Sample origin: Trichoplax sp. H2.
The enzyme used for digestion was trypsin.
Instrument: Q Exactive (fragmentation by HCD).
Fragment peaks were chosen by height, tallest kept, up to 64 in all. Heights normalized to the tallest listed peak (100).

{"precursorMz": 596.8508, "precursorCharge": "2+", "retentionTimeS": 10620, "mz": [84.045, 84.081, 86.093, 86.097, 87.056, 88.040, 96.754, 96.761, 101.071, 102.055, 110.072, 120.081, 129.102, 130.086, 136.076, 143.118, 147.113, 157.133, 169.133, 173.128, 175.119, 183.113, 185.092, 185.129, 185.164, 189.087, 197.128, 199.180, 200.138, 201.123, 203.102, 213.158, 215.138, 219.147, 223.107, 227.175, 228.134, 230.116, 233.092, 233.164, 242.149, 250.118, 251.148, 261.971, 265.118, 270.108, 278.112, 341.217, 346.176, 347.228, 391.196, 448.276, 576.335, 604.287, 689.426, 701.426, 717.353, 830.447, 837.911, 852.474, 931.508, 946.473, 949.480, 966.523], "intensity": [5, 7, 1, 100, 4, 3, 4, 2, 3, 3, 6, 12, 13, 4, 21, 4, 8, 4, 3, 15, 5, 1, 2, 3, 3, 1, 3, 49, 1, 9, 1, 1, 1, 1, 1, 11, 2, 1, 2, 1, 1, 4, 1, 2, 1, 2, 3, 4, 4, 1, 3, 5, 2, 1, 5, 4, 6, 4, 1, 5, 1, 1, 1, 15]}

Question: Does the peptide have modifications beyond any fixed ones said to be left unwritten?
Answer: No reportable modification.

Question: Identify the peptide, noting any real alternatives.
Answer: LINYIQTSLK (prob. 99%)

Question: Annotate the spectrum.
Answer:
- y1 +K, 147.11
- y3 +SL, 347.23
- y4 +T, 448.28
- y5 +Q, 576.34
- y7 +YI, 852.47
- y8 +N, 966.52
- b2 +LI, 227.18
- b3 +N, 341.22
- y1-18, 129.10
- y1-17, 130.09
- a2, 199.18
- internal-SL-28, 173.13
- internal-SL-18, 183.11
- internal-TS, 189.09
- internal-IN-28, 200.14
- internal-SL, 201.12
- internal-IN, 228.13
- internal-IQ, 242.15
- internal-NY-28, 250.12
- internal-NY, 278.11
- internal-INY, 391.20
- imm(Q-17), 84.05
- imm(K-17), 84.08
- imm(L/I), 86.10
- imm(N), 87.06
- imm(Q), 101.07
- imm(Y), 136.08

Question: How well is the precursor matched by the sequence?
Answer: m/z (calc) = 596.8504; error = +0.6 ppm.

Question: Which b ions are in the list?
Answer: b2 and b3.

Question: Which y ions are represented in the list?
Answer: y1, y3, y4, y5, y7 and y8.

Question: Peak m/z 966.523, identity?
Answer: m/z 966.523 = y8; the last 8 residues (NYIQTSLK), charge 1+.